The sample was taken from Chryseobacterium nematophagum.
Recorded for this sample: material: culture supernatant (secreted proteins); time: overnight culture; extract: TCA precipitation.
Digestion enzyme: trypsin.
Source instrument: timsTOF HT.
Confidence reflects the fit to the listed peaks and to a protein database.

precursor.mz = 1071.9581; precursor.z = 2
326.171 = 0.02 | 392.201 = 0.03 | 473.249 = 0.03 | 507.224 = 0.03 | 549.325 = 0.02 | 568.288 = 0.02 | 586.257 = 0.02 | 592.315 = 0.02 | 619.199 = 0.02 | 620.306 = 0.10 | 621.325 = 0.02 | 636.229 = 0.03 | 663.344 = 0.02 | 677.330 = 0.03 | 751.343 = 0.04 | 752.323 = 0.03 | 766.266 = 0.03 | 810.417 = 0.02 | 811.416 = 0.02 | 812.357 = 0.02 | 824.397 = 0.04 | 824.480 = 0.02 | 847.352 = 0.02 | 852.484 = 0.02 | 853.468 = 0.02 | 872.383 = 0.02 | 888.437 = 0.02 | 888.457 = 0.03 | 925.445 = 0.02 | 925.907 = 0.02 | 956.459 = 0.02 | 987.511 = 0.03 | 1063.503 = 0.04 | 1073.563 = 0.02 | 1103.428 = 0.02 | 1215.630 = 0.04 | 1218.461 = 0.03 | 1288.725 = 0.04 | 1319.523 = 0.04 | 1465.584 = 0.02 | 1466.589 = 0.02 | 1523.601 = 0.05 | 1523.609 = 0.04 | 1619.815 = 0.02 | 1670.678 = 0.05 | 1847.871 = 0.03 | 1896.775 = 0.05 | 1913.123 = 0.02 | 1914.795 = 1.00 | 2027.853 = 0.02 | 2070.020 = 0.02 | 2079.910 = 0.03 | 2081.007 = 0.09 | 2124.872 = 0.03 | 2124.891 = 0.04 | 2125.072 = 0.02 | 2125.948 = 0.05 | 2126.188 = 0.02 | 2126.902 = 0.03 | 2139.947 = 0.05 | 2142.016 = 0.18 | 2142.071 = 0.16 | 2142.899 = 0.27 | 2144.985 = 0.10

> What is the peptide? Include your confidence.
DIPFFGFTDEQMEEYM[Oxidation]K
Estimated confidence: fairly high
Not ruled out: DIPFFGFTDEQM[Oxidation]EEYMK, very low

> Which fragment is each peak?
b3	326.171
b4	473.249
y4	586.257
a5	592.315
b5	620.306
b6	677.330
b7	824.397
b8	925.445
y8	1103.428
y9	1218.461
y10	1319.523
y11	1466.589
y12	1523.601
y13	1670.678
y15-H2O	1896.775
y15	1914.795
y16	2027.853
parent	2142.899

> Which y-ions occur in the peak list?
y4, y8, y9, y10, y11, y12, y13, y15 and y16.

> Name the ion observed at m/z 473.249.
The identity of the m/z 473.249 peak is b4: the first 4 residues (DIPF), charge 1+.

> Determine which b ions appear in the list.
b3, b4, b5, b6, b7 and b8.